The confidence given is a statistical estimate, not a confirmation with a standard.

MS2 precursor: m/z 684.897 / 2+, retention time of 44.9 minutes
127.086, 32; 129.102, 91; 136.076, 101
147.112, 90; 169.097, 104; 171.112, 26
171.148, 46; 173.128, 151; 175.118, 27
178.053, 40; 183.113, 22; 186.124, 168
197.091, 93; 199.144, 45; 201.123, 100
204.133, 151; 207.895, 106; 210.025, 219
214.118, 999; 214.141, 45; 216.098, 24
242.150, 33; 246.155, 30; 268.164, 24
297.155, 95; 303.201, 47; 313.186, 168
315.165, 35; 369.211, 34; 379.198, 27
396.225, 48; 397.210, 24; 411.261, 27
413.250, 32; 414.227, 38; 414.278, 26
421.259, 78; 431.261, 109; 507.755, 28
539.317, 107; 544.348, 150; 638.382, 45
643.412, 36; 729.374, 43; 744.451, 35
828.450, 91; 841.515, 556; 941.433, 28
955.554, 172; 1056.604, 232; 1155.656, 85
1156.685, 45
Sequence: VNVTNPTVLQVGK
Est. probability: 0.99
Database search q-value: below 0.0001 | Source protein: Serine protease (RAM_05435, A0A9R0U6G6) | Protein's organism: Amycolatopsis mediterranei
Assignments:
127.086, 32 (unknown); 129.102, 91 (y1-H2O); 136.076, 101 (unknown)
147.112, 90 (y1); 169.097, 104 (unknown); 171.112, 26 (unknown)
171.148, 46 (unknown); 173.128, 151 (internal-VT-CO); 175.118, 27 (unknown)
178.053, 40 (unknown); 183.113, 22 (internal-VT-H2O); 186.124, 168 (a2)
197.091, 93 (b2-NH3); 199.144, 45 (unknown); 201.123, 100 (internal-VT)
204.133, 151 (y2); 207.895, 106 (unknown); 210.025, 219 (unknown)
214.118, 999 (b2); 214.141, 45 (unknown); 216.098, 24 (internal-TN)
242.150, 33 (internal-LQ); 246.155, 30 (unknown); 268.164, 24 (unknown)
297.155, 95 (internal-NVT-H2O); 303.201, 47 (y3); 313.186, 168 (b3)
315.165, 35 (internal-NVT); 369.211, 34 (unknown); 379.198, 27 (unknown)
396.225, 48 (b4-H2O); 397.210, 24 (b4-NH3); 411.261, 27 (internal-PTVL)
413.250, 32 (y4-H2O); 414.227, 38 (unknown); 414.278, 26 (unknown)
421.259, 78 (y8^2+); 431.261, 109 (y4); 507.755, 28 (unknown)
539.317, 107 (internal-PTVLQ); 544.348, 150 (y5); 638.382, 45 (internal-PTVLQV)
643.412, 36 (y6); 729.374, 43 (unknown); 744.451, 35 (y7)
828.450, 91 (unknown); 841.515, 556 (y8); 941.433, 28 (unknown)
955.554, 172 (y9); 1056.604, 232 (y10); 1155.656, 85 (y11)
1156.685, 45 (unknown)

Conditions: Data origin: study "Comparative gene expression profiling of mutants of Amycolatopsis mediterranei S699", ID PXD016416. The specimen is from Amycolatopsis mediterranei S699. Sample conditions: material: cells. Digestion enzyme: trypsin. Instrument = Q Exactive.